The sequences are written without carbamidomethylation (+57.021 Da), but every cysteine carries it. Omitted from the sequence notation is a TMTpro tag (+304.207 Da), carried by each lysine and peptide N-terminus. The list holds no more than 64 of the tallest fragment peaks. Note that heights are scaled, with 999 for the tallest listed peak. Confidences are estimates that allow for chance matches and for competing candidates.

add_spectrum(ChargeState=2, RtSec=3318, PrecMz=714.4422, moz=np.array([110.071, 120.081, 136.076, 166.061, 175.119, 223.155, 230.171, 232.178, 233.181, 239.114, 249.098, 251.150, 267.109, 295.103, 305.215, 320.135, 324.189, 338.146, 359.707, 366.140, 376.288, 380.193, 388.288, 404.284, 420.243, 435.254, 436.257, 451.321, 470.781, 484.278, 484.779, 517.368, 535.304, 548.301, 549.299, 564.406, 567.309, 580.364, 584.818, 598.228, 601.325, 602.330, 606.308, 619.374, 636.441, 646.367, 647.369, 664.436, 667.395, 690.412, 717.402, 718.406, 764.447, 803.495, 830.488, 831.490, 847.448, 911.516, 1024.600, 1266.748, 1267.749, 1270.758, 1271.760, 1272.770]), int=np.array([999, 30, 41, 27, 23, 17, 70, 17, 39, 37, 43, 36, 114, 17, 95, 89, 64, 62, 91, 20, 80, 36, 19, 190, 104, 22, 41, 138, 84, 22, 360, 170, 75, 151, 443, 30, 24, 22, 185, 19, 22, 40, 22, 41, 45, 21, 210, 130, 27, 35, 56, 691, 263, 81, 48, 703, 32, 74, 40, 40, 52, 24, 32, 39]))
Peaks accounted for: 451.32 is y1 +K | 580.36 is y2 +E | 667.40 is y3 +S | 764.45 is y4 +P | 911.52 is y5 +F | 1024.60 is y6 +L | 404.28 is b1 +V | 517.37 is b2 +L | 664.44 is b3 +F | 376.29 is a1 | 636.44 is a3 | 120.08 is imm(F) | 305.22 is cleaved tag
Leading candidate: VLFPSEK [99%]
PTMs: only the fixed ones | Elemental formula: C55[13C]14H112N10[15N]4O17 | Calculated mass: 1426.8681 Da | Error: +1.2 ppm | Intensity explained: 19% | Species: Homo sapiens | Order taken from the database: none

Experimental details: Species sampled: Homo sapiens. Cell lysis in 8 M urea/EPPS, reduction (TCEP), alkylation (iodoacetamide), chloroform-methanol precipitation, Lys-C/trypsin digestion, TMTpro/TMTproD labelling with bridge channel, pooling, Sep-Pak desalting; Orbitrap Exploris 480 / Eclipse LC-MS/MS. Conditions of this sample: material: cells. Proteins were cut into peptides with trypsin. For these spectra the fragmentation method was HCD.